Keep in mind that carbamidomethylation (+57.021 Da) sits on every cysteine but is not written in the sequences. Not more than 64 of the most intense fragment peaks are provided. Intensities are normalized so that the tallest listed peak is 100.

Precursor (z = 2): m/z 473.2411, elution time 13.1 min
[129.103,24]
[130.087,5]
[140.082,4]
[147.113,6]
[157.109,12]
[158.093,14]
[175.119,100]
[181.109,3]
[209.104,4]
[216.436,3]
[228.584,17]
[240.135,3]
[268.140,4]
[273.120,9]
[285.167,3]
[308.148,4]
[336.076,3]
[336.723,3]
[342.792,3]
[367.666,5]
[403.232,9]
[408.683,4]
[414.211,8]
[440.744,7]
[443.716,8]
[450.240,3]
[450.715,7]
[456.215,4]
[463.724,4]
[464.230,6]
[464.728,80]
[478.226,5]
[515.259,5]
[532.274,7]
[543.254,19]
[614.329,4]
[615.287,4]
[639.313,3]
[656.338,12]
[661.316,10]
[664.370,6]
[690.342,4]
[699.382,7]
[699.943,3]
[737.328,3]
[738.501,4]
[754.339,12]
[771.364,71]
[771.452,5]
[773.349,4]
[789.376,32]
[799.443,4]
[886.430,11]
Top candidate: RQEELDR
Confidence: 90%
Modified residues: none; Precursor mass error: +0.1 ppm; Share of listed intensity explained: 68%; Bond coverage: 6 of 6; Measured neutral mass: 944.468 Da; Order taken from the database: none
Fragment ions: 157.109 is y1-H2O, 158.093 is y1-NH3, 175.119 is y1, 268.140 is b2-NH3, 273.120 is y2-NH3, 285.167 is b2, 403.232 is y3, 414.211 is b3, 464.728 is prec-NH3++, 515.259 is a4, 532.274 is y4, 543.254 is b4, 639.313 is b5-NH3, 656.338 is b5, 661.316 is y5, 754.339 is b6-NH3, 771.364 is b6, 789.376 is y6

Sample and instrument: The analysed material came from Homo sapiens. Experimental condition: material: stress granule immunoprecipitate; genotype: FUS wild type; treatment: anti-GFP pull-down (GFP-G3BP1); stress: sodium arsenite 0.5 mM. Protease: trypsin. The spectra come from Orbitrap Exploris 480, and fragmentation was by HCD.